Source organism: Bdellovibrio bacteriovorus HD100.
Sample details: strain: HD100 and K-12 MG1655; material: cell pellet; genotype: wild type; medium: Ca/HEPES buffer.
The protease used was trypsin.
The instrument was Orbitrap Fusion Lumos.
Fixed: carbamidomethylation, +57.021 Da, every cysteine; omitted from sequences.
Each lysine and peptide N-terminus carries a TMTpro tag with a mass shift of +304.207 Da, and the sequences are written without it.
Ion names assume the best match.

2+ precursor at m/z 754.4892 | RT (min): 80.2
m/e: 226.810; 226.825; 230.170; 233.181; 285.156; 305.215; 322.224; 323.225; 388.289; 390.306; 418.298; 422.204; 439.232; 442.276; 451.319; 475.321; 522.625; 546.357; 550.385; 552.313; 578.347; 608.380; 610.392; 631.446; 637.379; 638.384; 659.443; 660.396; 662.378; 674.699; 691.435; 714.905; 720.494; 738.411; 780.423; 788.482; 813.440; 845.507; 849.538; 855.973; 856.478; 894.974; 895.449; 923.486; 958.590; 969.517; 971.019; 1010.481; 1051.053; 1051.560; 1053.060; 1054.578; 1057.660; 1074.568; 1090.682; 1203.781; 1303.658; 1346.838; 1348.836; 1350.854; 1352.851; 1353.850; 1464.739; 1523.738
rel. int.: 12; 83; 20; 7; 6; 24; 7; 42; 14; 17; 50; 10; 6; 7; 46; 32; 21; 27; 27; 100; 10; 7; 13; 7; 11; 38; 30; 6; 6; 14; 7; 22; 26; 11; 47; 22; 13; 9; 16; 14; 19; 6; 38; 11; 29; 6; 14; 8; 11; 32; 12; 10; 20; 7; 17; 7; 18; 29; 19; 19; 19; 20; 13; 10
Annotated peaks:
- y1, 451.32
- y2, 550.39
- y4, 720.49
- y5, 849.54
- y8, 1090.68
- b1, 418.30
- b2, 475.32
- b3, 546.36
- b4, 659.44
- b5, 788.48
- b6, 845.51
- b7, 958.59
- b8, 1057.66
- a1, 390.31
- a4, 631.45
- cleaved tag, 305.22
Candidates, best first:
#1 LGAIEGIVK | firm
Modifications: only the fixed ones; Elemental formula: C57[13C]14H124N12[15N]4O18; Theoretical neutral mass: 1506.9631 Da; Share of listed intensity explained: 31%; From protein: Putative secreted protein (Bd3024, Q6MIX1); Position in protein: 139-147; Neutral mass: 1506.964 Da